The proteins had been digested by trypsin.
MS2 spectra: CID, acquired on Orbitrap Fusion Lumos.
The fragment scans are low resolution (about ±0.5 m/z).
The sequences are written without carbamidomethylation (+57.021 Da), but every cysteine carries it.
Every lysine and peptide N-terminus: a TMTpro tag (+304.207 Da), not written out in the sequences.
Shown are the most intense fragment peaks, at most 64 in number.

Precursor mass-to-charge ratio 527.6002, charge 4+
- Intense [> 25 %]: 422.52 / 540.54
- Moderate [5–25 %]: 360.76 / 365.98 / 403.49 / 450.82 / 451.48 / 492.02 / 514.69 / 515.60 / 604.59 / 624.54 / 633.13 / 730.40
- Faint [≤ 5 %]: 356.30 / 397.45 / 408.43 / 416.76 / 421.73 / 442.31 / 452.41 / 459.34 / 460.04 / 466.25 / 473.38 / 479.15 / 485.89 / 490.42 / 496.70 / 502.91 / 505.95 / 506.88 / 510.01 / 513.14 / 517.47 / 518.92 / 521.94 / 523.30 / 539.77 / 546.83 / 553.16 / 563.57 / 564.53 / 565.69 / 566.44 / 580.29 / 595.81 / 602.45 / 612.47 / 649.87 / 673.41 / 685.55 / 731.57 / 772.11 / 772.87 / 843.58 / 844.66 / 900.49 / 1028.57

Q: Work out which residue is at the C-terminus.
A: Lysine [K].

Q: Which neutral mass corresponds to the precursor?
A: 2106.372 Da = 4 × (m/z − 1.00728).

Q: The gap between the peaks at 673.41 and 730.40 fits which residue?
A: Taking the difference yields 56.99, in agreement with glycine (G), residue mass 57.02.

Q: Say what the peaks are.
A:
y1: 451.48
y6 2+: 633.13
b4: 673.41
b5: 730.40
b6: 843.58
b7 2+: 450.82
b8: 1028.57
b8 2+: 514.69
b9 2+: 563.57
b6 2+ or y6 3+: 422.52
y10 3+ or y4 2+: 540.54
y1 iso1: 452.41
b5 iso1: 731.57
b6 iso1: 844.66

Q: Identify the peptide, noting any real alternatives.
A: LALAGIGQPVKK
Conf.: 0.99
Could also be: none close

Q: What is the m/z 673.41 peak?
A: m/z 673.41 is b4: the first 4 residues (LALA), charge 1+.

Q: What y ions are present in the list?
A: y1 and y6.

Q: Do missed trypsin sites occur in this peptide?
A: 1 missed: after K11.